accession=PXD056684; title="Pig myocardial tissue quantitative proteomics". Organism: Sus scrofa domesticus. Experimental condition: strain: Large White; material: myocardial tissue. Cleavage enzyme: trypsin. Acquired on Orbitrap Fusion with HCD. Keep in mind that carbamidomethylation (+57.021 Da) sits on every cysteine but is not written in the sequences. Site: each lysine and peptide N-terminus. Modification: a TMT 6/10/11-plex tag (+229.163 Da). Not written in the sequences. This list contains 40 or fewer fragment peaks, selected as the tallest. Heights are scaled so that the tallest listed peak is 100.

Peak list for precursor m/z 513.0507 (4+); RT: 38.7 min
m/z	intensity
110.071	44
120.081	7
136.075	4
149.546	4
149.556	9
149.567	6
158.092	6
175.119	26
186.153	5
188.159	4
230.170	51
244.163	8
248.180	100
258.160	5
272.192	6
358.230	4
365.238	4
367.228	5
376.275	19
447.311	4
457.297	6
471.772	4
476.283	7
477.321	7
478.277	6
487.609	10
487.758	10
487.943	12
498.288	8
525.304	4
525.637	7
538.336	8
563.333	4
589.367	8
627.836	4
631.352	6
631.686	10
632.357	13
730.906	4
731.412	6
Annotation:
- y1-NH3, 158.092
- y1, 175.119
- whole tag, 230.170
- b2 2+, 258.160
- y4, 476.283
- b9 3+, 487.609
- b7 2+, 487.758
- b9 3+ isotope, 487.943
- b2-NH3, 498.288
- b10 3+, 525.304
- b10 3+ isotope, 525.637
- y7 2+, 538.336
- y5, 589.367
- b9 2+, 730.906
- b9 2+ isotope, 731.412
Peptide: REIGSSDKEILTSR
Probability: 90%
Other candidates: nothing close
Formula: C81[13C]8H155N23[15N]2O29 | Matched intensity: 37% | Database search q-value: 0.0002 | Measured neutral mass: 2048.174 Da | Order taken from the database: R1-E2, I3-D7, K8-E9, L11-S13